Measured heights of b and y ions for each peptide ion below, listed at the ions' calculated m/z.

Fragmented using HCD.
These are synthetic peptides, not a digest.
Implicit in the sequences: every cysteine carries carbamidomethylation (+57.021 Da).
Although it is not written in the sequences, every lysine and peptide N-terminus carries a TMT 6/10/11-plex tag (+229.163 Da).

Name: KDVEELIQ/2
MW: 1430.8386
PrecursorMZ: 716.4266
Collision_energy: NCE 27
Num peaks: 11
147.076 14 y1
260.160 10 y2
465.787 5 b4(2+)
530.308 16 b5(2+)
586.850 71 b6(2+)
643.392 100 b7(2+)
702.455 2 b2
930.566 1 b4
1059.609 2 b5
1172.693 4 b6
1285.777 4 b7

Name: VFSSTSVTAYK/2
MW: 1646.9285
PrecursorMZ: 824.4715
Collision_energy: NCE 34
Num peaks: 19
329.239 84 b1
376.276 100 y1
476.307 33 b2
539.339 38 y2
563.339 18 b3
610.376 25 y3
650.371 15 b4
711.424 42 y4
751.419 16 b5
838.451 24 b6
897.524 17 y6
937.519 19 b7
998.572 13 y7
1038.567 18 b8
1085.604 13 y8
1109.604 10 b9
1172.636 19 y9
1272.667 15 b10
1319.704 35 y10

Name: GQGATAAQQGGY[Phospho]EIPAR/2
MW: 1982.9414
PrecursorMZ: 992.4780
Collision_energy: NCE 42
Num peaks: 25
175.119 81 y1
246.156 7 y2
287.192 50 b1
343.209 100 y3
415.250 45 b2
456.293 59 y4
472.272 43 b3
543.309 48 b4
585.336 7 y5
644.357 49 b5
715.394 52 b6
786.431 38 b7
828.365 1 y6
885.387 6 y7
914.489 24 b8
942.408 14 y8
1042.548 10 b9
1099.569 4 b10
1156.591 6 b11
1269.562 4 y11
1340.599 3 y12
1441.647 2 y13
1528.663 3 b13
1569.706 1 y15
1809.837 2 b16